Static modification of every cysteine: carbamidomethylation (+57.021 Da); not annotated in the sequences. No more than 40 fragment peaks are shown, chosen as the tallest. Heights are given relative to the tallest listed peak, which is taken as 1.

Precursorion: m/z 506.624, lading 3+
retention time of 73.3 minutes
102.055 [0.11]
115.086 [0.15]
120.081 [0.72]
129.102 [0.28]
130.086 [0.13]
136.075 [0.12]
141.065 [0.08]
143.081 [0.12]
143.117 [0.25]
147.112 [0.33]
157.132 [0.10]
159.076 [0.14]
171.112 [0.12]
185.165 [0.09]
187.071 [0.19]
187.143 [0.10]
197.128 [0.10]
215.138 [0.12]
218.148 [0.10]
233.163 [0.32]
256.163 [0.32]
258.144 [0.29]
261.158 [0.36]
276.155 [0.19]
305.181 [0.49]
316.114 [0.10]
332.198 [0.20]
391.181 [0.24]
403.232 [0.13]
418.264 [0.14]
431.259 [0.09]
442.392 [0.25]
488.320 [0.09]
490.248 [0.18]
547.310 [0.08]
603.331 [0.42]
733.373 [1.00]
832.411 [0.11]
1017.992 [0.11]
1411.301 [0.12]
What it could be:
- AAIFLVAVGEEISAK (confidence 99%)
Modified residues: none
Molecular formula: C70H116N16O21
Calculated monoisotopic mass: 1516.8501 Da
Share of listed intensity explained: 68%
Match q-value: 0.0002
Fragment annotation: 102.055 -> imm(E); 115.086 -> a2; 120.081 -> imm(F); 129.102 -> y1-H2O; 130.086 -> y1-NH3; 141.065 -> int. SA-H2O; 143.081 -> b2; 143.117 -> int. VA-CO; 147.112 -> y1; 159.076 -> int. SA; 171.112 -> int. VA; 187.071 -> int. GE; 218.148 -> y2; 233.163 -> int. IF-CO; 256.163 -> b3; 261.158 -> int. IF; 305.181 -> y3; 316.114 -> int. GEE; 332.198 -> int. AIF; 403.232 -> b4; 418.264 -> y4; 547.310 -> y5; 733.373 -> y7

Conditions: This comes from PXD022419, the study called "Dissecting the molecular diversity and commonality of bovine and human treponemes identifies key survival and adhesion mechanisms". Sample details: material: cell pellet. For digestion, trypsin was used. Spectra from Q Exactive.